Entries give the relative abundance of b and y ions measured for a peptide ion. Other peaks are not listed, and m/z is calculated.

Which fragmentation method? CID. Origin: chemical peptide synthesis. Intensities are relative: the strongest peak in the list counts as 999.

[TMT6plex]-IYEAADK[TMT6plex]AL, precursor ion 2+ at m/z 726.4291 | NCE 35
343.254 270 b1
473.774 10 y7²⁺
506.318 160 b2
555.306 20 y8²⁺
560.397 979 y3
625.363 390 b7²⁺
635.360 370 b3
660.882 719 b8²⁺
675.424 130 y4
706.397 160 b4
746.461 150 y5
777.434 140 b5
817.498 340 y6
892.461 999 b6
946.541 200 y7
1109.604 559 y8

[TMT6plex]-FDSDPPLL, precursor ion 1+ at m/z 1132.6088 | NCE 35
439.292 30 y4
492.266 80 b2
579.298 30 b3
694.325 999 b4
791.377 20 b5
1001.514 70 b7

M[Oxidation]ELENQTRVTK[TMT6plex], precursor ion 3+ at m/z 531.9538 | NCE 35
277.085 108 b2
366.750 81 y4²⁺
376.276 243 y1
390.169 135 b3
417.274 135 y5²⁺
477.323 162 y2
481.303 54 y6²⁺
509.735 108 b8²⁺
519.212 81 b4
538.325 270 y7²⁺
559.269 54 b9²⁺
576.392 81 y3
602.846 837 y8²⁺
609.793 27 b10²⁺
659.388 999 y9²⁺
723.909 135 y10²⁺

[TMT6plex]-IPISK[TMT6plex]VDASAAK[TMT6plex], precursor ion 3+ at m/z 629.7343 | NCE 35
343.254 310 b1
376.276 40 y1
447.313 50 y2
499.344 40 b5²⁺
518.350 40 y3
548.878 50 b6²⁺
605.382 90 y4
606.392 759 b7²⁺
641.910 30 b8²⁺
667.906 60 y9²⁺
676.419 350 y5
685.426 40 b9²⁺
720.945 30 b10²⁺
724.448 10 y10²⁺
756.464 20 b11²⁺
772.974 999 y11²⁺
791.446 50 y6
890.514 20 y7

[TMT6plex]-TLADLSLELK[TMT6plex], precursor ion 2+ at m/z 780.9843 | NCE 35
331.218 110 b1
376.276 200 y1
444.302 140 b2
489.360 320 y2
515.339 120 b3
615.879 10 y9²⁺
618.402 170 y3
630.366 999 b4
731.486 170 y4
743.450 230 b5
818.518 290 y5
830.482 150 b6
931.603 749 y6
943.566 70 b7
1046.630 220 y7
1072.609 300 b8
1117.667 220 y8
1185.693 110 b9
1230.751 150 y9

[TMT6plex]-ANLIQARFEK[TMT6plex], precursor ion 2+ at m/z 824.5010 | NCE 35
301.207 170 b1
376.276 599 y1
415.250 400 b2
498.811 170 b7²⁺
504.295 50 y6²⁺
505.318 130 y2
528.334 589 b3
560.837 30 y7²⁺
572.345 70 b8²⁺
617.379 170 y8²⁺
636.867 999 b9²⁺
641.418 470 b4
652.387 480 y3
674.401 140 y9²⁺
769.477 390 b5
808.488 370 y4
840.514 180 b6
879.525 280 y5
996.615 230 b7
1007.584 509 y6
1120.668 500 y7
1143.684 90 b8
1233.752 180 y8
1272.726 869 b9
1347.795 370 y9

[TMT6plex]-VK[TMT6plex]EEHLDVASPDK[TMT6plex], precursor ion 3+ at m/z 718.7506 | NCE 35
376.276 155 y1
472.794 59 b4²⁺
491.303 36 y2
537.306 12 y8²⁺
541.324 155 b5²⁺
588.355 369 y3
597.866 190 b6²⁺
605.835 95 y9²⁺
655.379 999 b7²⁺
670.356 107 y10²⁺
675.387 309 y4
686.497 309 b2
704.914 523 b8²⁺
734.878 12 y11²⁺
740.432 238 b9²⁺
746.425 190 y5
783.948 178 b10²⁺
815.539 83 b3
832.475 24 b11²⁺
845.493 143 y6
889.988 166 b12²⁺
944.582 24 b4
960.520 119 y7
1073.604 12 y8
1081.641 24 b5

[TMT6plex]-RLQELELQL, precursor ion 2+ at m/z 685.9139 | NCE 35
260.160 10 y2
373.245 10 y3
378.732 30 b4²⁺
386.271 10 b1
435.274 30 b5²⁺
499.355 240 b2
556.337 200 b7²⁺
620.367 999 b8²⁺
627.414 20 b3
756.457 40 b4
869.541 40 b5
998.583 110 b6
1111.667 120 b7